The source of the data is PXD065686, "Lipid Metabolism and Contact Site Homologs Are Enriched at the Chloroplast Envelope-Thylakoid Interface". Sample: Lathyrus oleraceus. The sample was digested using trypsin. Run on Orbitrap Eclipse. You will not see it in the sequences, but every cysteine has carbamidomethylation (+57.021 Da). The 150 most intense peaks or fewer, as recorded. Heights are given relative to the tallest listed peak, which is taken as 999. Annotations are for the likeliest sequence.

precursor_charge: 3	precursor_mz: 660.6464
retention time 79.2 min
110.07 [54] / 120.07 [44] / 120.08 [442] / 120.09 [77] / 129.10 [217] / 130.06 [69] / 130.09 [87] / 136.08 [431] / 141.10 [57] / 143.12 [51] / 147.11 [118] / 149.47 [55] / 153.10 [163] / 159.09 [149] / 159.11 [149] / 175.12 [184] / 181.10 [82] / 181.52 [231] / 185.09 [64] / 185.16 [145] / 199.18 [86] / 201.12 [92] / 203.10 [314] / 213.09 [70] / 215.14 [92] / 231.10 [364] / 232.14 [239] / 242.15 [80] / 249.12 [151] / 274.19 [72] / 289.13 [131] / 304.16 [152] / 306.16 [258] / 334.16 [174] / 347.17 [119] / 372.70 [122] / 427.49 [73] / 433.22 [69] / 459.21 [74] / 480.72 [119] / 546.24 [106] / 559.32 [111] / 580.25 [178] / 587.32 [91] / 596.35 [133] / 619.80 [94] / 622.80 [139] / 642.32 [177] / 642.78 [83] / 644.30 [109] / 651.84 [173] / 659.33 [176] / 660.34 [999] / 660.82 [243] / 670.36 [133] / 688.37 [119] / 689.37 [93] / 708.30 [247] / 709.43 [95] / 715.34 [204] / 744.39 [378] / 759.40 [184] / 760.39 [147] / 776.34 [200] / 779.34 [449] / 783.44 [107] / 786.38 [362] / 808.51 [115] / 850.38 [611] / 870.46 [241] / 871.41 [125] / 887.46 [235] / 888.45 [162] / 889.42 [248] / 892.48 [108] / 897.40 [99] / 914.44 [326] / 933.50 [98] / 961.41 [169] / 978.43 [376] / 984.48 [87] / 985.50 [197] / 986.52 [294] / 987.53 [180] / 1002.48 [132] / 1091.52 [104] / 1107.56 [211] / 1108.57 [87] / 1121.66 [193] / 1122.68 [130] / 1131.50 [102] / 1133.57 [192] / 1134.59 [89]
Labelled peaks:
175.12 → y1
304.16 → y2
580.25 → y4
708.30 → y5
779.34 → y6
850.38 → y7
978.43 → y8
1091.52 → y9
231.10 → b2
776.34 → b7
889.42 → b8
644.30 → y5-CH4SO
715.34 → y6-CH4SO
786.38 → y7-CH4SO
914.44 → y8-CH4SO
961.41 → y8-NH3
480.72 → y8-H2O^2
213.09 → b2-H2O
871.41 → b8-H2O
203.10 → a2
Likeliest peptide: TEITTDDLLQAAQM(+15.99)EER - secure
Molecular formula: C80H134N22O34S; Calculated mass: 1978.9154 Da; Intensity explained: 30%; Cleavages seen: 10 of 16; From protein: Inactive ATP-dependent zinc metalloprotease FTSHI 2 (KIW84_058165, A0A9D5APW6); Residues: 651-667; Observed mass: 1978.917 Da; Stretches of unproven order: T1-E2, I3-D7, M14-E15